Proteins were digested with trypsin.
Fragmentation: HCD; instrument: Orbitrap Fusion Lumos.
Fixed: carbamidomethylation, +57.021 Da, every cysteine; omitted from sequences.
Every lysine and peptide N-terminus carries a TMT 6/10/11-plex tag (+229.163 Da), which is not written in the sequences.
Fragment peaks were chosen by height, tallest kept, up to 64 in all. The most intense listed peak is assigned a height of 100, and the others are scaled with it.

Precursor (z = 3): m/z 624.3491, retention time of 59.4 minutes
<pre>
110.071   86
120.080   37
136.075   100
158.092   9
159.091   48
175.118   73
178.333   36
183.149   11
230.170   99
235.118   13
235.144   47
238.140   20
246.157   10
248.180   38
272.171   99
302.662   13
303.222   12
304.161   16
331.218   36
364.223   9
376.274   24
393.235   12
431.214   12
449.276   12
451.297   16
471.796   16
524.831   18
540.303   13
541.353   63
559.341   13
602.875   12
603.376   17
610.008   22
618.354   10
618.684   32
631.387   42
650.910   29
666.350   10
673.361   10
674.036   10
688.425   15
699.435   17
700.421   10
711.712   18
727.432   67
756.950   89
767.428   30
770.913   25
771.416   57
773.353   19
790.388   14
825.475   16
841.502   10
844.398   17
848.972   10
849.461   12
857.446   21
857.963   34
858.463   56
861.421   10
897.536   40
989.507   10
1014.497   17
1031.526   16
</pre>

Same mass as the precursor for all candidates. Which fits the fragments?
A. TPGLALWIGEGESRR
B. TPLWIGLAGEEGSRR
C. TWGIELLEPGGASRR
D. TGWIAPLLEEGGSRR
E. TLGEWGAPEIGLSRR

The answer is TPLWIGLAGEEGSRR, option B. Matched b and y ion counts: 6 for A, 13 for B, 4 for C, 6 for D and 4 for E.

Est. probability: 0.98
Ion assignments:
y1 175.118
y4^2 238.140
y5^2 302.662
y7 790.388
y8 861.421
y8^2 431.214
y10 1031.526
y14^2 770.913
b1 331.218
b3 541.353
b4 727.432
b6 897.536
b14^2 848.972
y1-NH3 158.092
y7-NH3 773.353
y8-NH3 844.398
y10-NH3 1014.497
a1 303.222
a4 699.435
precursor-H2O^3 618.354
precursor-NH3^3 618.684
Imm-W 159.091
tag ion 230.170